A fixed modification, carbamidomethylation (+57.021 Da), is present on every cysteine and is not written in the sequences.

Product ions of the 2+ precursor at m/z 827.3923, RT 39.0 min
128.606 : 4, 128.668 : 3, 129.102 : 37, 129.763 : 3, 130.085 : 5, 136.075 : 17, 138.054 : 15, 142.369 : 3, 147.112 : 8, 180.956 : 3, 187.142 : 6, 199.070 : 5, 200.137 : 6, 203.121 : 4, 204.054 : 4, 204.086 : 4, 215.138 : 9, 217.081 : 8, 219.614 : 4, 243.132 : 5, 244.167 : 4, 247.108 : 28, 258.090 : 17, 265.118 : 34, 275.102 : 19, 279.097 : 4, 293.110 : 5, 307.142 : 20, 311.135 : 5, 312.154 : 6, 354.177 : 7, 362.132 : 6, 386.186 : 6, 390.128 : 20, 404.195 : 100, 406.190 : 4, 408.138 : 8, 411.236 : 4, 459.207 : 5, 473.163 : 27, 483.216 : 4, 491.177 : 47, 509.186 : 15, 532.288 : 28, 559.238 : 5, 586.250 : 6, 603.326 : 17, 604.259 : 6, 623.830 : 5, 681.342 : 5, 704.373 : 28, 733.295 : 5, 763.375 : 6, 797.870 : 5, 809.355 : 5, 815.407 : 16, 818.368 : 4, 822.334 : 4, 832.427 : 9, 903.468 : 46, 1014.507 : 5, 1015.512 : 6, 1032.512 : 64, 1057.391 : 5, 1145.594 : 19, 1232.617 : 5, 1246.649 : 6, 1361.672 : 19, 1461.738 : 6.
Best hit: EYDTLEAQTAKPCK (0.99)
Mods: only the fixed ones
Calculated mass: 1652.7716 Da
Bond coverage: 12 of 13
From protein: Ceramide synthase 1 (Cers1, P27545)
Location: 322-335
Taxon: Mus musculus
Neutral mass: 1652.770 Da
Residues whose order the peaks leave open: E1-Y2
Assignments:
mz,ion
129.10,y1-H2O
130.09,y1-NH3
136.08,immonium Y
147.11,y1
187.14,int(TL-CO)
199.07,int(DT-H2O)
200.14,int(AK)
215.14,int(TL)
217.08,int(DT)
243.13,int(LE)
258.09,int(PC)
265.12,a2
275.10,b2-H2O
279.10,int(YD)
293.11,b2
307.14,y2
386.19,y3-H2O
390.13,b3-H2O
404.20,y3
408.14,b3
459.21,int(DTLE)
491.18,b4-H2O
509.19,b4
532.29,y4
603.33,y5
604.26,b5-H2O
623.83,y11^2
681.34,y12^2
704.37,y6
733.30,b6-H2O
815.41,y7-NH3
832.43,y7
903.47,y8
1014.51,y9-H2O
1015.51,y9-H2O iso1
1032.51,y9
1145.59,y10
1246.65,y11
1361.67,y12

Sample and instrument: Sample organism: Mus musculus. Sample details: material: whole brain; genotype: microglia-specific Grb2 knockout (Cx3cr1-Cre Grb2 fl/fl); health: hydrocephalus. The protease here was trypsin. Fragmentation by HCD; spectra measured on Q Exactive Plus.